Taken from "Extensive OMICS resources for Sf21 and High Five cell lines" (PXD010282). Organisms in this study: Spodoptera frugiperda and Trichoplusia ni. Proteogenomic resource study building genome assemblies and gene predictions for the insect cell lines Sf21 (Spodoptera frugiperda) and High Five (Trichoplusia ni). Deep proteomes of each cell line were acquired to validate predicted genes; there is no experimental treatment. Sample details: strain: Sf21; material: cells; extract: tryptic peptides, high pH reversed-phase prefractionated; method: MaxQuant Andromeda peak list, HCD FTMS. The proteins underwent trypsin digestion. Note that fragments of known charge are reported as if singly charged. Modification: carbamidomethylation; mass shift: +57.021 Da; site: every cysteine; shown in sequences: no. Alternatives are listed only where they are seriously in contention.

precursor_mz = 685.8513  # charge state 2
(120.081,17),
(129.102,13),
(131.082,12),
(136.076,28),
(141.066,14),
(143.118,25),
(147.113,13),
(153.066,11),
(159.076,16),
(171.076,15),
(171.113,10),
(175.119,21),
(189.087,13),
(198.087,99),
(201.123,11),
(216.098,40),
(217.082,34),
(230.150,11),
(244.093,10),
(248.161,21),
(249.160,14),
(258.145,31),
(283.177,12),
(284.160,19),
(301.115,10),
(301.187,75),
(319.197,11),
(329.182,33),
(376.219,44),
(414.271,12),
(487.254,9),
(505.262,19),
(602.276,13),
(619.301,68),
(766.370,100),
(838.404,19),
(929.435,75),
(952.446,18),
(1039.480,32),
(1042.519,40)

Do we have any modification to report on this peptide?
Nope.

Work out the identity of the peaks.
y1+ +K = 147.113, y2+ +T = 248.161, y3+ +A = 319.197, y4+ +G = 376.219, y5+ +E = 505.262, y6+ +N = 619.301, y7+ +F = 766.370, y8+ +Y = 929.435, y9+ +L = 1042.519, b2+ +AS = 159.076, b3+ +G = 216.098, b4+ +L = 329.182, y1-H2O+ = 129.102, y2-H2O+ = 230.150, y3-H2O+ = 301.187, y5-H2O+ = 487.254, y6-NH3+ = 602.276, b2-H2O+ = 141.066, b3-H2O+ = 198.087, a2+ = 131.082, GL-CO internal = 143.118, GL internal = 171.113, NE internal = 244.093, SGL internal = 258.145, NEG internal = 301.115, imm. F = 120.081, imm. Y = 136.076

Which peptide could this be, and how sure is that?
- ASGLLYFNEGATK (99%)

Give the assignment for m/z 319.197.
That's y3+ at m/z 319.197, in other words the last 3 residues (ATK), charge 1+.

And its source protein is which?
receptor protein-tyrosine kinase (LOC118263406, A0A9R0EAV7, Spodoptera frugiperda), residues 792 to 804; the same sequence is also encoded elsewhere (other genes: 1).